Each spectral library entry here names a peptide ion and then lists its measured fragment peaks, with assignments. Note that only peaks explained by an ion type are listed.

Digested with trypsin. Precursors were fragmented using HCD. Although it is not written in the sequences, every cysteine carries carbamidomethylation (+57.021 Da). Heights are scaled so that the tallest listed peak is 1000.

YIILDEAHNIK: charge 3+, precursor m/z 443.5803
147.113=489 y1
249.160=1000 a2
260.199=92 y2
277.153=131 b2
374.241=120 y3
413.706=68 y7++
470.250=152 y8++
511.303=156 y4
582.336=162 y5
711.382=153 y6
809.388=70 y7-NH3
826.409=568 y7
939.496=332 y8
Match probability: 0.99

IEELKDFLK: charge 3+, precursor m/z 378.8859
120.081=361 imm F
129.103=1000 y1-H2O
130.087=510 y1-NH3
147.113=687 y1
215.140=204 a2
231.098=188 int(EE-CO)
241.083=99 int(EE-H2O)
242.187=147 y2-H2O
243.136=107 b2
259.092=119 int(EE)
260.197=187 y2
263.105=82 int(DF)
382.240=83 y6++
407.268=246 y3
437.756=284 y7-H2O++
502.279=427 y8-H2O++
504.286=91 y4-H2O
511.284=96 y8++
522.293=210 y4
650.390=147 y5
763.466=190 y6
875.461=91 b7
Match probability: 0.99

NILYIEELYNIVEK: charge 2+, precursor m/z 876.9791
200.140=1000 a2
228.135=801 b2
249.161=94 int(LY-CO)
258.145=53 y2-H2O
277.155=94 int(LY)
323.211=57 b3-H2O
341.220=567 b3
375.225=139 y3
391.199=101 int(LYN)
504.281=174 b4
602.345=124 y5
765.416=127 y6
1007.544=101 y8
1136.587=219 y9
1249.656=255 y10
1412.725=222 y11
1525.809=169 y12
Match probability: 0.99

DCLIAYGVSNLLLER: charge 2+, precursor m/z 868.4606
175.120=144 y1
199.181=90 int(LI-CO)
227.176=106 int(LI)
243.135=48 int(LE)
248.070=76 a2
276.066=635 b2
304.165=61 y2
389.150=667 b3
417.249=54 y3
502.233=125 b4
530.327=53 y4
573.266=67 b5
844.495=296 y7
943.574=90 y8
1000.580=814 y9
1093.493=96 b10
1146.610=52 y10-NH3
1163.646=718 y10
1234.681=1000 y11
1347.761=332 y12
Match probability: 0.99